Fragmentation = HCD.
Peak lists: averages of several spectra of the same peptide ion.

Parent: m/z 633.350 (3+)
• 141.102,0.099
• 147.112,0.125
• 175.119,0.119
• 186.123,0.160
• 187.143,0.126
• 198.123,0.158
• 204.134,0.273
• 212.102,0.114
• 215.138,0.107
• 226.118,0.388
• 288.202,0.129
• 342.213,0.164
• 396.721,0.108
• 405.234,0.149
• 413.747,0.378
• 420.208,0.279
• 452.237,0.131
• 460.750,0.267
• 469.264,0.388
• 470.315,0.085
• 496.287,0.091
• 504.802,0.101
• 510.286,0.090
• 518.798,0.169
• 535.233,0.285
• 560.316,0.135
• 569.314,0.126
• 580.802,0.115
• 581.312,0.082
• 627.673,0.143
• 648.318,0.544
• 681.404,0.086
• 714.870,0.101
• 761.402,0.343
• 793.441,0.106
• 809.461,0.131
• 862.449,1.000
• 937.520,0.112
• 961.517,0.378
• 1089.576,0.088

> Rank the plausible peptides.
{"(+57.02)-GKVKPNQQVTIIDSEGK": "high", "GK(+57.02)VKPNQQVTIIDSEGK": "very low"}

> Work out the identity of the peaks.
{"y1": 147.11, "y2-H2O": 186.12, "internal TI-CO": 187.14, "y2": 204.13, "internal PN": 212.10, "internal TI": 215.14, "b2-NH3": 226.12, "b3": 342.21, "b7-NH3++": 396.72, "b7++": 405.23, "y4": 420.21, "b8-NH3++": 460.75, "b8++": 469.26, "b9-NH3++": 510.29, "b9++": 518.80, "y5": 535.23, "b10-H2O++": 560.32, "parent-NH3+++": 627.67, "y6": 648.32, "b6": 681.40, "y13++": 714.87, "y7": 761.40, "b7": 809.46, "y8": 862.45, "b8": 937.52, "y9": 961.52, "y10": 1089.58}

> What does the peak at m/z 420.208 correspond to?
Ion: y4. m/z: 420.208. Corresponds to the last 4 residues (SEGK), charge 1+.

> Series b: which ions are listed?
b3, b6, b7, b8 and b9.

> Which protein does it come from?
Large ribosomal subunit assembly factor BipA (bipA, P0DTT0), residues 229 to 245.

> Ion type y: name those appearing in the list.
y1, y2, y4, y5, y6, y7, y8, y9, y10 and y13.